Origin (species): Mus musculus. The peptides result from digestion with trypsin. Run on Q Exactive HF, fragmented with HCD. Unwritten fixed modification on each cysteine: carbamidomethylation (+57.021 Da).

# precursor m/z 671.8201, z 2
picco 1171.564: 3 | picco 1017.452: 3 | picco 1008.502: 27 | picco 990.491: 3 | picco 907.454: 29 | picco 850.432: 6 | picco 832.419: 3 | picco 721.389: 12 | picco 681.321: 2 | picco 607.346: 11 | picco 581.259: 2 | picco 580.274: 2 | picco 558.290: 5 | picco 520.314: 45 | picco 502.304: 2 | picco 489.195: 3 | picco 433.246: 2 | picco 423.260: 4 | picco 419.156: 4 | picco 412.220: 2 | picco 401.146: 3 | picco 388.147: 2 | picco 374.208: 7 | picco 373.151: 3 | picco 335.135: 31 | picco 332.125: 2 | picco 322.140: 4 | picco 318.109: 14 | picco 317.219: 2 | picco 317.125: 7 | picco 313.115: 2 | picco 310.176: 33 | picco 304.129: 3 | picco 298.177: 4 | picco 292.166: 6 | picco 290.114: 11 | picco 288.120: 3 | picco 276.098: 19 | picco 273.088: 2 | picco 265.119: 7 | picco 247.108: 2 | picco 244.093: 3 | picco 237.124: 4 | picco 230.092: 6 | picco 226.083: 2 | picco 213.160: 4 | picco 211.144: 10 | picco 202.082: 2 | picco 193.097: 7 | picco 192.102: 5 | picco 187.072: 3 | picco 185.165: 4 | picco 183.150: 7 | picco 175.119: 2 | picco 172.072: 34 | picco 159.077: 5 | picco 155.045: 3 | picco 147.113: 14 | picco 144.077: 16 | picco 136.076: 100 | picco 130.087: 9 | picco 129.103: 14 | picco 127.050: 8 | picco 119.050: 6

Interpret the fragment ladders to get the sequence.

Converting the precursor at m/z 671.8201 (2+) to neutral mass gives 1341.626 Da.

y series (read from the C-terminus; start 19.018, water plus a proton):
y1 147.113: +128.095 = K
y2 310.176: +163.063 = Y
y3 423.260: +113.084 = L/I
y4 520.314: +97.054 = P
y5 607.346: +87.032 = S
y6 721.389: +114.043 = N
y7 850.432: +129.043 = E
y8 907.454: +57.022 = G
y9 1008.502: +101.048 = T
y10 1171.564: +163.062 = Y
Step from the final y ion to the whole peptide (MH+): 171.07 = a gap that could be G + N

The b series goes from the N-terminus, and its starting value is a proton (1.007):
b2 172.072: +171.065 = a gap that could be G + N
b3 335.135: +163.063 = Y

From these steps alone: {171.065}YTGENSPLYK. L = Leu or Ile.

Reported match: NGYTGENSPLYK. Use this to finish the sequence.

171.065 Da is NG, whose residues add up to 171.064.
Whole peptide: calculated 1341.620 Da, measured 1341.626.

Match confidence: almost certain, 99%
Annotated peaks: 129.103 = y1-H2O; 130.087 = y1-NH3; 136.076 = immonium Y; 144.077 = a2; 147.113 = y1; 155.045 = b2-NH3; 159.077 = int TG; 172.072 = b2; 183.150 = int PL-CO; 187.072 = int GE; 202.082 = int NS; 211.144 = int PL; 226.083 = int EN-H2O; 237.124 = int YT-CO; 244.093 = int EN; 247.108 = int YT-H2O; 265.119 = int YT; 288.120 = int TGE; 292.166 = y2-H2O; 298.177 = int SPL; 304.129 = int GYT-H2O; 310.176 = y2; 317.125 = b3-H2O; 318.109 = b3-NH3; 322.140 = int GYT; 335.135 = b3; 374.208 = int PLY; 388.147 = int GENS; 412.220 = int NSPL; 419.156 = b4-NH3; 423.260 = y3; 502.304 = y4-H2O; 520.314 = y4; 607.346 = y5; 721.389 = y6; 832.419 = y7-H2O; 850.432 = y7; 907.454 = y8; 990.491 = y9-H2O; 1008.502 = y9; 1171.564 = y10